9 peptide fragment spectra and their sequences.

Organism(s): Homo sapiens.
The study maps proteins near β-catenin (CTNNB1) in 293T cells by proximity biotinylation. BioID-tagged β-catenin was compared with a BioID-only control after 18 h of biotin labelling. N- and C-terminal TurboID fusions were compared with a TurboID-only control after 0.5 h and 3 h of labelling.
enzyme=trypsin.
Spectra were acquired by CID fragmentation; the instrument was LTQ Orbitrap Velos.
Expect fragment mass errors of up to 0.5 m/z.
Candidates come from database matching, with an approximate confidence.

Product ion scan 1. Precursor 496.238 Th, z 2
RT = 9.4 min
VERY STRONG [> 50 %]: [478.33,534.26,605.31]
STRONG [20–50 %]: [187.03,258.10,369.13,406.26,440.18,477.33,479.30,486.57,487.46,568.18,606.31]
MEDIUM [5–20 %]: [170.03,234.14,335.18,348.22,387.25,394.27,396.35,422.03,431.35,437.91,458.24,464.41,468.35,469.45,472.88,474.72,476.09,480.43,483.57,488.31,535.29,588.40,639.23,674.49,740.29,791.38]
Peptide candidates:
#1 EAGEAGAATSK, confident, 99%
Ion assignments: 234.14 y2; 258.10 b3; 335.18 y3; 369.13 b4-H2O; 387.25 b4 or y9-H2O++; 396.35 y9++; 406.26 y4; 440.18 b5-H2O; 458.24 b5; 477.33 y5; 534.26 y6; 535.29 y6 isotope; 568.18 b7-H2O; 588.40 y7-NH3; 605.31 y7; 606.31 y7 isotope; 639.23 b8-H2O; 740.29 b9-H2O; 791.38 y9

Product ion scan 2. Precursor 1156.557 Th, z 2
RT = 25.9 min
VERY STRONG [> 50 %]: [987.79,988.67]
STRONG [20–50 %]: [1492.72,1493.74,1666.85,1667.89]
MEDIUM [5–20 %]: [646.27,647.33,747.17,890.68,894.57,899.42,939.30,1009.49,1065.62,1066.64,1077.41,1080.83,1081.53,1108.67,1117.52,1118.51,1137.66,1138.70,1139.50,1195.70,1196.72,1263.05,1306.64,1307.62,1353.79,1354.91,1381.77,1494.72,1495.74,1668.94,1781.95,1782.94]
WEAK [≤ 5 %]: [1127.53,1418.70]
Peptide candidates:
#1 (pyro)-QGFSKDPSTWSVDEVIQFMK, probable, 90%
Ion assignments: 646.27 b6; 647.33 b6 isotope; 894.57 y7; 1009.49 y8; 1108.67 y9; 1117.52 b10; 1118.51 b10 isotope; 1195.70 y10; 1196.72 y10 isotope; 1381.77 y11; 1418.70 b13; 1666.85 y14; 1667.89 y14 isotope; 1781.95 y15; 1782.94 y15 isotope

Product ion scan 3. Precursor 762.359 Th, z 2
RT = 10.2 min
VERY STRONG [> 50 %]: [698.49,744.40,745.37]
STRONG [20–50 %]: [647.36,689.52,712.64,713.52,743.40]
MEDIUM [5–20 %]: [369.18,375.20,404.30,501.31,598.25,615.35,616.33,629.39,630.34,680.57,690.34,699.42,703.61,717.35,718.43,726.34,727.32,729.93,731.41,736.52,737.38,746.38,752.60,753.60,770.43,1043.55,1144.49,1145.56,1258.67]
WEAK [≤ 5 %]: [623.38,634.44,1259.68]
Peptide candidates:
#1 KHNTGTDFSNSSTK, confident, 99%
Ion assignments: 404.30 y4-H2O; 623.38 y6; 689.52 b13++ or y13-H2O++; 698.49 y13++; 726.34 a7; 736.52 b7-H2O; 737.38 b7-NH3; 753.60 prec-H2O++; 770.43 y7; 1043.55 y10; 1144.49 y11; 1145.56 y11 isotope; 1258.67 y12; 1259.68 y12 isotope

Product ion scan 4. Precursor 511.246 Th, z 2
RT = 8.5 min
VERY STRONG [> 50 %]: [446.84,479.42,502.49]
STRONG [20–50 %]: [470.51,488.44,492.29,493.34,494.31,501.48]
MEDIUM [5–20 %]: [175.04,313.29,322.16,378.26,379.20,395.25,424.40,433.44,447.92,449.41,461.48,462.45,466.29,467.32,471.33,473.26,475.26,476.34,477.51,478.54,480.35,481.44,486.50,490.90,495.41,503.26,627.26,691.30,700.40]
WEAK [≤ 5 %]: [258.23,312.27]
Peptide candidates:
#1 RREEEM(ox)R, probable, 90%
Ion assignments: 175.04 y1; 313.29 b2; 322.16 y2; 502.49 prec-H2O++; 691.30 y5-H2O; 700.40 b5

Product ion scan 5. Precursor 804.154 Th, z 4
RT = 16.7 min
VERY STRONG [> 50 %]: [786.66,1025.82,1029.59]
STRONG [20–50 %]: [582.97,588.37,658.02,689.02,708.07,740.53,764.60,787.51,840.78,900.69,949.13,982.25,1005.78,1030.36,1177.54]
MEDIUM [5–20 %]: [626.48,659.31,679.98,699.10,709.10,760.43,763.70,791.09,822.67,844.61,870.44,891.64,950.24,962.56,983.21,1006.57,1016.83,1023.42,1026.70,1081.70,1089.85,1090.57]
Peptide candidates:
#1 KAAVSHWQQQSYLDSGIHSGATTTAPSLSGK, confident, 99%
Ion assignments: 582.97 b10++; 588.37 y6; 626.48 b11++; 658.02 y14++; 659.31 y7; 708.07 b12++; 760.43 y8; 764.60 b13++; 786.66 y17++; 900.69 y19++; 962.56 y10; 982.25 y20++; 1005.78 y29+++; 1025.82 y21++; 1029.59 y30+++; 1089.85 y22++; 1090.57 y12; 1177.54 y13

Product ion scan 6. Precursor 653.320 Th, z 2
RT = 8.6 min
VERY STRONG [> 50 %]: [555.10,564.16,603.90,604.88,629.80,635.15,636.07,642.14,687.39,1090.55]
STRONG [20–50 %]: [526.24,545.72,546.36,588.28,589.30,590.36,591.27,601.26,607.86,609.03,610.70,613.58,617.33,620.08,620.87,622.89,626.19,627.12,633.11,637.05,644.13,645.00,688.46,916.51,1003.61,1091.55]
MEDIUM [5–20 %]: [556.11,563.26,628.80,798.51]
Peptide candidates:
#1 SQSSTQPAEKDK, probable, 90%
Ion assignments: 545.72 y10++; 644.13 prec-H2O++; 687.39 y6; 688.46 y6 isotope; 916.51 y8 or b9; 1003.61 y9; 1090.55 y10; 1091.55 y10 isotope

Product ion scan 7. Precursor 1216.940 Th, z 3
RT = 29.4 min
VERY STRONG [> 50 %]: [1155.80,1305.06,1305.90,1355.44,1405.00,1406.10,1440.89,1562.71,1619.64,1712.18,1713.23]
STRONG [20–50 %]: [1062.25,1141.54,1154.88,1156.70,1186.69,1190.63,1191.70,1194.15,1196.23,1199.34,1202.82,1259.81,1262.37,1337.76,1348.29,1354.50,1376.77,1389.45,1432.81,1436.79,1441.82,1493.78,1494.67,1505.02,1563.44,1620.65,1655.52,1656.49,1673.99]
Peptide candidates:
#1 ILNANDEATVSVLGELAAEMNGVFDTTFQSHLNK, probable, 90%
Ion assignments: 1062.25 y19++; 1190.63 y10; 1202.82 y22-H2O++; 1305.06 y24++; 1337.76 y11; 1354.50 y25++; 1405.00 y26++; 1436.79 y12; 1493.78 y13; 1494.67 y13 isotope; 1505.02 y28++; 1562.71 y29++; 1619.64 y30++; 1712.18 y32++

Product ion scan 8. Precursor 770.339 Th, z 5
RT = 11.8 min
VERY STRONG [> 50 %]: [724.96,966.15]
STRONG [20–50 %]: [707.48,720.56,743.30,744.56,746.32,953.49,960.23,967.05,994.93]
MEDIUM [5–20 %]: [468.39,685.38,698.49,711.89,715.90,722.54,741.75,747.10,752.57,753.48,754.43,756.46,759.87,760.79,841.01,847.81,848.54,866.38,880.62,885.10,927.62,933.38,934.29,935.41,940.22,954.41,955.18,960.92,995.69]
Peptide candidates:
#1 ERDGGTSYSPQENSHNHSALHSSNSHSSNPSNNPSK, probable, 90%
Ion assignments: 685.38 b7-H2O or y13++; 743.30 y7; 841.01 y16++; 866.38 b8; 880.62 b16++; 953.49 b9; 966.15 y27+++

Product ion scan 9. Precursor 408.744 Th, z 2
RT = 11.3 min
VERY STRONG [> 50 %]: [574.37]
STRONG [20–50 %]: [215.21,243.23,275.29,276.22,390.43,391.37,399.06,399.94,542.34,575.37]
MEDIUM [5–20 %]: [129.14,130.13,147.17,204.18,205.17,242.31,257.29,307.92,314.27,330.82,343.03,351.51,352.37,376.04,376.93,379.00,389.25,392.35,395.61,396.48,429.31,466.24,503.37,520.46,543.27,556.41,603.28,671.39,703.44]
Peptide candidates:
#1 LEAIDKK, probable, 95%
Ion assignments: 129.14 y1-H2O; 147.17 y1; 215.21 a2; 243.23 b2; 257.29 y2-H2O; 275.29 y2; 314.27 b3; 390.43 y3; 399.94 prec-H2O++; 503.37 y4; 542.34 b5; 543.27 b5 isotope; 556.41 y5-H2O; 574.37 y5; 575.37 y5 isotope; 703.44 y6